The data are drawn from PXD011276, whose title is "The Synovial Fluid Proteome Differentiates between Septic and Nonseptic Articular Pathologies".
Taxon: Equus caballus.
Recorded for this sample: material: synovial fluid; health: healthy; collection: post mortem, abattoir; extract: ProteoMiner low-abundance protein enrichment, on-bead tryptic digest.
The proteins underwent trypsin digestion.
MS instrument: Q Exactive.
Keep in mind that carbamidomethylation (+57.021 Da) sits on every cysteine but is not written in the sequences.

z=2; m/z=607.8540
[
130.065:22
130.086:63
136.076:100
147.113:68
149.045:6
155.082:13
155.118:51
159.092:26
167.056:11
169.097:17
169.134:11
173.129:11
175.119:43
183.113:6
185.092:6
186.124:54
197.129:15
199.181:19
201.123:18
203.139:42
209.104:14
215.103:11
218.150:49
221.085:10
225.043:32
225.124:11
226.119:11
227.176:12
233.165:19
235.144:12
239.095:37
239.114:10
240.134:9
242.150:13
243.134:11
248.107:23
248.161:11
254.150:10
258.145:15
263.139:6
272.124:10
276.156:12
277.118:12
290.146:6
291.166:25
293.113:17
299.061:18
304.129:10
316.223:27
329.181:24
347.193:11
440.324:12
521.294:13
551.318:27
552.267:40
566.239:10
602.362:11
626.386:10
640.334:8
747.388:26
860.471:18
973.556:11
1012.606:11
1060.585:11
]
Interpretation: (+26)-KSLLGTLEEAK, fairly high
PTMs: an acetaldehyde adduct on the N-terminus
Calculated monoisotopic mass: 1213.6918 Da
Precursor error: +1.4 ppm
Explained intensity: 29%
Backbone bonds with an ion: 8 of 10
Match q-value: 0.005
Protein match: Clusterin (CLU, Q29482)
Location: 67-77
Organism: Equus caballus
Residues whose order the peaks leave open: G5-T6, L7-E8
Labelled peaks:
130.086  y(1)-17
147.113  y(1)
155.118  b(1)
201.123  y(2)-17
218.150  y(2)
225.124  b(2)-17
242.150  b(2)
329.181  y(3)-18
347.193  y(3)
626.386  b(6)
747.388  y(7)
860.471  y(8)
973.556  y(9)
1060.585  y(10)